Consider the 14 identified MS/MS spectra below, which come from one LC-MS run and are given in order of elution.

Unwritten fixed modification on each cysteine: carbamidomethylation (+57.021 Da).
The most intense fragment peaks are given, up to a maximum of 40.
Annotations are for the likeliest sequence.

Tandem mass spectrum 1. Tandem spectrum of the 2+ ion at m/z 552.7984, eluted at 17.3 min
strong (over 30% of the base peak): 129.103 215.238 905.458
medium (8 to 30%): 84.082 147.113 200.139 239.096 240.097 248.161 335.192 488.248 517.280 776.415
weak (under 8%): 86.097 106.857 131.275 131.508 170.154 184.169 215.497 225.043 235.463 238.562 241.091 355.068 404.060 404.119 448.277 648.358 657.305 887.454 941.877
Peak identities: 147.113 -> y1 | 248.161 -> y2 | 335.192 -> y3 | 448.277 -> y4 | 648.358 -> y6 | 776.415 -> y7 | 905.458 -> y8 | 517.280 -> y9 2+ | 200.139 -> b2 | 129.103 -> y1-H2O | 887.454 -> y8-H2O | 84.082 -> immonium K-NH3 | 86.097 -> immonium L/I
Likeliest peptide: AKEQAELSTK, 99%
Modifications: none
Share of listed intensity explained: 61%

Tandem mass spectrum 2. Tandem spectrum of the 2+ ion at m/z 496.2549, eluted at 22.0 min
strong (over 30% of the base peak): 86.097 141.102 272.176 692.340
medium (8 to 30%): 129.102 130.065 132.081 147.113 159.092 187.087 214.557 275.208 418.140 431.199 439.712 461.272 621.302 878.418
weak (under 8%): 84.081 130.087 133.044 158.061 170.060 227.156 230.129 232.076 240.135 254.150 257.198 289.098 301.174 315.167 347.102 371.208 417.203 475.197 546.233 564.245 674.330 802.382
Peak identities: 147.113 -> y1 | 275.208 -> y2 | 461.272 -> y4 | 621.302 -> y5 | 692.340 -> y6 | 878.418 -> y7 | 439.712 -> y7 2+ | 371.208 -> b3 | 129.102 -> y1-H2O | 130.087 -> y1-NH3 | 257.198 -> y2-H2O | 674.330 -> y6-H2O | 431.199 -> y7-NH3 2+ | 272.176 -> a2 | 232.076 -> AC internal | 289.098 -> ACG internal | 315.167 -> GEK internal | 347.102 -> CGE internal | 418.140 -> ACGE internal | 475.197 -> CGEK internal | 84.081 -> immonium K-NH3 | 86.097 -> immonium L/I | 133.044 -> immonium C(cam) | 159.092 -> immonium W
Likeliest peptide: LWACGEKK, 99%
Modifications: only the fixed ones
Share of listed intensity explained: 71%

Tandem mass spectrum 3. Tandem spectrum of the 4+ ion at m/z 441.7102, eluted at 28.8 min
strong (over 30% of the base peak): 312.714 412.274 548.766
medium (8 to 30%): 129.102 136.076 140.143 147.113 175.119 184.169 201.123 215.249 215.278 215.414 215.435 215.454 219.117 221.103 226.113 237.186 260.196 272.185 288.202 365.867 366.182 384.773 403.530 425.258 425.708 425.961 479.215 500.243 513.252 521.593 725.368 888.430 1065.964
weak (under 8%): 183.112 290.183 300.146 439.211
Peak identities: 175.119 -> y1 | 288.202 -> y2 | 425.258 -> y3 | 725.368 -> y6 | 888.430 -> y7 | 513.252 -> y8 2+ | 479.215 -> b4 | 425.708 -> prec-CH4SO 4+ | 136.076 -> immonium Y | 425.961 -> prec-CH4SO 4+ iso1
Likeliest peptide: HFGHLM[Oxidation]HYGNEHIR, 99%
Modifications: oxidation on M6
Share of listed intensity explained: 20%

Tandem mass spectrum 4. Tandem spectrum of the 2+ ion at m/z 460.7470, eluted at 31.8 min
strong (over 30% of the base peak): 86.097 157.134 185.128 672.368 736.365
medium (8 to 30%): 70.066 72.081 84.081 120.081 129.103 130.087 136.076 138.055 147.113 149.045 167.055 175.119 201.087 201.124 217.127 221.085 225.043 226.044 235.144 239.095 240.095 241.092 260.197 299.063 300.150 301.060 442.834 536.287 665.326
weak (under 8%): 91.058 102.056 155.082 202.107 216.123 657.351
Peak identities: 175.119 -> y1 | 536.287 -> y4 | 665.326 -> y5 | 736.365 -> y6 | 185.128 -> b2 | 672.368 -> y6-CH4SO | 157.134 -> a2 | 86.097 -> immonium L/I | 102.056 -> immonium E
Likeliest peptide: AIAELM[Oxidation]TR, 98%
Modifications: oxidation on M6
Share of listed intensity explained: 43%

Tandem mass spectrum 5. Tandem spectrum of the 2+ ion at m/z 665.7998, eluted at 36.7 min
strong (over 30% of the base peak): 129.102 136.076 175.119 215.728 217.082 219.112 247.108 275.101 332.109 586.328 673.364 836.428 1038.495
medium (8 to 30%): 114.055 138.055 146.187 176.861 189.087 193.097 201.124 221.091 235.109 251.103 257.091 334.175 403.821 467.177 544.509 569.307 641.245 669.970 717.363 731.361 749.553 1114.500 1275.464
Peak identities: 175.119 -> y1 | 586.328 -> y5 | 673.364 -> y6 | 836.428 -> y7 | 1114.500 -> y9 | 217.082 -> b2 | 332.109 -> b3 | 569.307 -> y5-NH3 | 189.087 -> a2 | 251.103 -> YS internal | 136.076 -> immonium Y
Likeliest peptide: TDDYYSPSVQR, 99%
Modifications: none
Share of listed intensity explained: 45%

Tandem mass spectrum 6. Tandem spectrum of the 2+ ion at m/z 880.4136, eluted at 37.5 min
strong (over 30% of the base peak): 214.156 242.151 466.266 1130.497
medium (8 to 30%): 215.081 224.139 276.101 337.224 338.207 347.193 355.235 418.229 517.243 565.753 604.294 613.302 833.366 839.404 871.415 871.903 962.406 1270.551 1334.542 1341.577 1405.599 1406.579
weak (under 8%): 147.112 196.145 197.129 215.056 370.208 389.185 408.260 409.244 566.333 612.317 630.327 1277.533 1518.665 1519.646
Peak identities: 147.112 -> y1 | 347.193 -> y3 | 418.229 -> y4 | 604.294 -> y6 | 833.366 -> y9 | 962.406 -> y10 | 1130.497 -> y12 | 565.753 -> y12 2+ | 1277.533 -> y13 | 1334.542 -> y14 | 1405.599 -> y15 | 1518.665 -> y16 | 242.151 -> b2 | 355.235 -> b3 | 630.327 -> b6 | 1270.551 -> y14-CH4SO | 224.139 -> b2-H2O | 337.224 -> b3-H2O | 338.207 -> b3-NH3 | 408.260 -> b4-H2O | 409.244 -> b4-NH3 | 466.266 -> b5-NH3 | 566.333 -> b6-CH4SO | 612.317 -> b6-H2O | 613.302 -> b6-NH3 | 214.156 -> a2 | 871.415 -> prec-H2O 2+ | 871.903 -> prec-NH3 2+ | 276.101 -> AGM[Oxidation] internal | 389.185 -> IAGM[Oxidation] internal
Likeliest peptide: QLIAGM[Oxidation]PAEGGDGEAAEK, 99%
Modifications: oxidation on M6
Share of listed intensity explained: 84%

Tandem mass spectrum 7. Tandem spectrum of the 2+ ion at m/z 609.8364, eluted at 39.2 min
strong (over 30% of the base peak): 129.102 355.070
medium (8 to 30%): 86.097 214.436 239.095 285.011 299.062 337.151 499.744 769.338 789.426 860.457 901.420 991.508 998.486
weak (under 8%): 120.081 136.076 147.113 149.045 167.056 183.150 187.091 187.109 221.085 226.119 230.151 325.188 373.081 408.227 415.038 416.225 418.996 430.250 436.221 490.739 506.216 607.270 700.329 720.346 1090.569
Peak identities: 416.225 -> y4 | 789.426 -> y7 | 860.457 -> y8 | 991.508 -> y9 | 1090.569 -> y10 | 430.250 -> b4 | 86.097 -> immonium L/I | 136.076 -> immonium Y
Likeliest peptide: KVMAPYLPGSR, 99%
Modifications: none
Share of listed intensity explained: 19%

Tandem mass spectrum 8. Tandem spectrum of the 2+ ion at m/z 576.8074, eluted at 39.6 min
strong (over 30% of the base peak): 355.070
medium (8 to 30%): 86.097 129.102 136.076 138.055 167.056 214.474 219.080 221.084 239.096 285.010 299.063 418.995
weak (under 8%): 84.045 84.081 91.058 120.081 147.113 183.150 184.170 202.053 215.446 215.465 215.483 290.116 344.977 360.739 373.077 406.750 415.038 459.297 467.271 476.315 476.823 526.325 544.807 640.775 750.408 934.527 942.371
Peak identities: 147.113 -> y1 | 459.297 -> y5 | 750.408 -> y7 | 934.527 -> y9 | 219.080 -> b2 | 290.116 -> b3 | 129.102 -> y1-H2O | 544.807 -> prec-CH4SO 2+ | 84.045 -> immonium Q-NH3 | 84.081 -> immonium K-NH3 | 86.097 -> immonium L/I | 136.076 -> immonium Y
Likeliest peptide: AM[Oxidation]ALYQGAALK, 90%
Modifications: oxidation on M2
Share of listed intensity explained: 20%

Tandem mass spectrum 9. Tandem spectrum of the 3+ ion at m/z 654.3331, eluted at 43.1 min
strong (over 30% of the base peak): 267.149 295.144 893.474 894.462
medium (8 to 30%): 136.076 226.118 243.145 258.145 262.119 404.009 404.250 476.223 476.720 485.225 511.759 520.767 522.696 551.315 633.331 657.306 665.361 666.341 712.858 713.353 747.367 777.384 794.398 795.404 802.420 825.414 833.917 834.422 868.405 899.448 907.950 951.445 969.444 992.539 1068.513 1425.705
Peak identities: 404.250 -> y3 | 551.315 -> y4 | 665.361 -> y5 | 794.398 -> y6 | 893.474 -> y7 | 992.539 -> y8 | 712.858 -> y12 2+ | 833.917 -> y14 2+ | 295.144 -> b2 | 868.405 -> b7 | 969.444 -> b8 | 485.225 -> b8 2+ | 1068.513 -> b9 | 907.950 -> b15 2+ | 258.145 -> y2-H2O | 777.384 -> y6-NH3 | 825.414 -> y14-NH3 2+ | 951.445 -> b8-H2O | 476.223 -> b8-H2O 2+ | 476.720 -> b8-NH3 2+ | 834.422 -> b14-H2O 2+ | 267.149 -> a2 | 243.145 -> NK internal | 262.119 -> FN internal | 713.353 -> y12 2+ iso1 | 795.404 -> y6 iso1
Likeliest peptide: FFNKPSM[Oxidation]TVVENFKEK, 98%
Modifications: oxidation on M7
Share of listed intensity explained: 73%

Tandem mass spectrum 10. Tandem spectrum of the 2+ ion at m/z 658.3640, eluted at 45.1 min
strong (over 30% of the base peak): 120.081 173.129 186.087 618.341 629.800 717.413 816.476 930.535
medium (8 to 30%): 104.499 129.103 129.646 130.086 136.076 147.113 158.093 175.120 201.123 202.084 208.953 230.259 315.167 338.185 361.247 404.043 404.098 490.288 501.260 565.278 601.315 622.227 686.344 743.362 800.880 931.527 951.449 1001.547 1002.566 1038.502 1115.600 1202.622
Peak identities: 147.113 -> y1 | 361.247 -> y3 | 490.288 -> y4 | 618.341 -> y5 | 717.413 -> y6 | 816.476 -> y7 | 930.535 -> y8 | 1001.547 -> y9 | 1115.600 -> y10 | 1202.622 -> y11 | 201.123 -> b2 | 315.167 -> b3 | 129.103 -> y1-H2O | 130.086 -> y1-NH3 | 601.315 -> y5-NH3 | 1038.502 -> b10-H2O | 173.129 -> a2 | 158.093 -> NA-CO internal | 186.087 -> NA internal | 202.084 -> SN internal
Likeliest peptide: LSNANVVQETLK, 99%
Modifications: none
Share of listed intensity explained: 56%

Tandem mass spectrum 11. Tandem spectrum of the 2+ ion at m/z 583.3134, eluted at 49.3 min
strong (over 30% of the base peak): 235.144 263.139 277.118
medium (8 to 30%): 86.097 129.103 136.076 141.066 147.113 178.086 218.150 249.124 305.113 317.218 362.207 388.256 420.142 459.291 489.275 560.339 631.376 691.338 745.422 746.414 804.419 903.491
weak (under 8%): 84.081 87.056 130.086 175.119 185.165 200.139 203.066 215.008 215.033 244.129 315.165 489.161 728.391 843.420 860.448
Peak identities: 175.119 -> y1 | 489.275 -> y4 | 691.338 -> y6 | 804.419 -> y7 | 903.491 -> y8 | 263.139 -> b2 | 362.207 -> b3 | 235.144 -> a2 | 315.165 -> SLN internal | 86.097 -> immonium L/I | 87.056 -> immonium N | 136.076 -> immonium Y
Likeliest peptide: VYVISDSLNR, 99%
Modifications: none
Share of listed intensity explained: 32%

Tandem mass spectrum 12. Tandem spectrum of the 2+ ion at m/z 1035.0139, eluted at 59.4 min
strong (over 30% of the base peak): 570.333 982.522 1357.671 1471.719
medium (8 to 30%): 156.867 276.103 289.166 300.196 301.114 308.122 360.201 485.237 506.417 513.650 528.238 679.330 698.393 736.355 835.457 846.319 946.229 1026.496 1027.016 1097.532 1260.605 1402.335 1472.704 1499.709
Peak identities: 289.166 -> y2 | 360.201 -> y3 | 570.333 -> y5 | 698.393 -> y6 | 835.457 -> y7 | 982.522 -> y8 | 1097.532 -> y9 | 1260.605 -> y10 | 1357.671 -> y11 | 679.330 -> y11 2+ | 1471.719 -> y12 | 736.355 -> y12 2+ | 485.237 -> b5 | 1499.709 -> b13 | 1026.496 -> prec-NH3 2+ | 301.114 -> QGD internal
Likeliest peptide: IAQGDLNPYDFHQPLANR, 99%
Modifications: none
Share of listed intensity explained: 76%

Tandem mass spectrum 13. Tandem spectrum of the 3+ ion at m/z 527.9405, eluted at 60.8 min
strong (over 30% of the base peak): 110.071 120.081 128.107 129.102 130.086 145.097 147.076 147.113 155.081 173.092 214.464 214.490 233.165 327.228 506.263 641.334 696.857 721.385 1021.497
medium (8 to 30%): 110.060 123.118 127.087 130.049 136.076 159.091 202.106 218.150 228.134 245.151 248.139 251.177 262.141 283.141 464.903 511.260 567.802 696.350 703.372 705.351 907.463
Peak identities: 147.113 -> y1 | 262.141 -> y2 | 506.263 -> y4 | 721.385 -> y6 | 907.463 -> y7 | 1021.497 -> y8 | 511.260 -> y8 2+ | 567.802 -> y9 2+ | 641.334 -> y10 2+ | 705.351 -> y11 2+ | 173.092 -> b2 | 129.102 -> y1-H2O | 130.086 -> y1-NH3 | 703.372 -> y6-H2O | 696.350 -> y11-H2O 2+ | 696.857 -> y11-NH3 2+ | 155.081 -> b2-H2O | 283.141 -> b3-H2O | 145.097 -> a2 | 228.134 -> LN internal | 120.081 -> immonium F | 159.091 -> immonium W
Likeliest peptide: ATQFLNWSKPFDK, 99%
Modifications: none
Share of listed intensity explained: 62%

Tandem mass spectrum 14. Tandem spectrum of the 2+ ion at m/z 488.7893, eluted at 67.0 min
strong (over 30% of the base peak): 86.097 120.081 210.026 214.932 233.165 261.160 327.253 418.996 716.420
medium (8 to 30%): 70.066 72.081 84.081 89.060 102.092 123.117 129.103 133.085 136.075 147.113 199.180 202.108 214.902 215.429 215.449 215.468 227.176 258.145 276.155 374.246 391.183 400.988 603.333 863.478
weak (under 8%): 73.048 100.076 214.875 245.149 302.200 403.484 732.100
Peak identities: 147.113 -> y1 | 276.155 -> y2 | 391.183 -> y3 | 603.333 -> y5 | 716.420 -> y6 | 863.478 -> y7 | 261.160 -> b2 | 374.246 -> b3 | 129.103 -> y1-H2O | 258.145 -> y2-H2O | 233.165 -> a2 | 199.180 -> LL-CO internal | 227.176 -> LL internal | 72.081 -> immonium V | 84.081 -> immonium K-NH3 | 86.097 -> immonium L/I | 120.081 -> immonium F
Likeliest peptide: LFLLVDEK, 99%
Modifications: none
Share of listed intensity explained: 62%

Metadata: The sample derives from Saccharomyces cerevisiae. Study of how the Cdc5 kinase phosphorylates the nuclease Exo1 during meiotic recombination in budding yeast. TAP-tagged Exo1 was pulled down from synchronous ndt80-deleted meiotic cells after induction of CDC5, and the gel band was analysed to map phosphorylated residues. Sample details: strain: VBD2070; material: meiotic cells; genotype: ndt80 deletion, Exo1-TAP, inducible CDC5; treatment: CDC5 induction; time: 8 h 15 min in meiosis (1 h 15 min after CDC5 induction); medium: sporulation medium; extract: Exo1-TAP pull-down, excised gel band. Proteins were proteolysed with trypsin. Acquisition: HCD on Q Exactive HF-X.